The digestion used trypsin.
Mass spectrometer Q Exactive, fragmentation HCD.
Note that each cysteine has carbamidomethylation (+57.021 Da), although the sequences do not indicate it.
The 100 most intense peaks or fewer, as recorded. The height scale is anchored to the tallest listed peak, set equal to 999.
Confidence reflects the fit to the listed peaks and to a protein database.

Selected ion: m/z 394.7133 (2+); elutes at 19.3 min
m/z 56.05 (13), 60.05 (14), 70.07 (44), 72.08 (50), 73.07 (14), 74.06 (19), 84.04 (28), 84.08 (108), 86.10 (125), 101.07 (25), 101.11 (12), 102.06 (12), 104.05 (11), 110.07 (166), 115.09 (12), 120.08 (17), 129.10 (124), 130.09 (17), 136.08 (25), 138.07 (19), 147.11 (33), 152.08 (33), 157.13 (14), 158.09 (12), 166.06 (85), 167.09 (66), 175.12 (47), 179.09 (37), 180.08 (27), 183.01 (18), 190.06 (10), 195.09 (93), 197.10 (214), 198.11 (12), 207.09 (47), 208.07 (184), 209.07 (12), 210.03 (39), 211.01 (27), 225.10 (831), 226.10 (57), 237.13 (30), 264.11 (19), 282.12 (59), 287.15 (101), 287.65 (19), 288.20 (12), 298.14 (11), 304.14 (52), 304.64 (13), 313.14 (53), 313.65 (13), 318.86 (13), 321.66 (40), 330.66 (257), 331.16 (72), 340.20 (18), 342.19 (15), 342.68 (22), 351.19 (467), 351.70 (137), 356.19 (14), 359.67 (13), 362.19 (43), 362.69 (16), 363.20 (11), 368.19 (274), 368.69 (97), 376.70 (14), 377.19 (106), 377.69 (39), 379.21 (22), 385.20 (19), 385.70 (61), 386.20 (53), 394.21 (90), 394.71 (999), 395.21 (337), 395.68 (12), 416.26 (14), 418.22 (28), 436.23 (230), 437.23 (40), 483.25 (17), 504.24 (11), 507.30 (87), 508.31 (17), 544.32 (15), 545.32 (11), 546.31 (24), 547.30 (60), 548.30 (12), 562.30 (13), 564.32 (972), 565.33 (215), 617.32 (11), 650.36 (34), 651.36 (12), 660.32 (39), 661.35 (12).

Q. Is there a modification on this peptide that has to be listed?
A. No modification to report.

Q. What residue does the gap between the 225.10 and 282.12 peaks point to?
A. The residue matching the gap of 57.02 is glycine (G), residue mass 57.02.

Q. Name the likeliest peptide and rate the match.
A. SHGGFRK [0.98]

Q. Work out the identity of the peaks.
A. y1 147.11 | y4 507.30 | y5 564.32 | y6++ 351.19 | b2 225.10 | b3 282.12 | b6++ 321.66 | y1-H2O 129.10 | y1-NH3 130.09 | y5-NH3 547.30 | y6-NH3++ 342.68 | b2-H2O 207.09 | b3-H2O 264.11 | b6-NH3++ 313.14 | a1 60.05 | a2 197.10 | precursor-H2O++ 385.70 | precursor-NH3++ 386.20 | precursor++ 394.71 | int HG-CO 167.09 | int HG 195.09 | int GGFR 418.22 | K-NH3 immonium 84.08 | K immonium 101.11 | H immonium 110.07 | F immonium 120.08 | a2 M+1 198.11 | b2 M+1 226.10 | b6-NH3++ M+1 313.65 | y6++ M+1 351.70 | precursor++ M+1 395.21 | y4 M+1 508.31 | y5-NH3 M+1 548.30 | y5 M+1 565.33

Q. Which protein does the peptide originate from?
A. Interleukin enhancer-binding factor 2 (ILF2, Q12905), residues 322 to 328.

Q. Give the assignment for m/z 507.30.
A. m/z 507.30 is due to y4, that is, the last 4 residues (GFRK), charge 1+.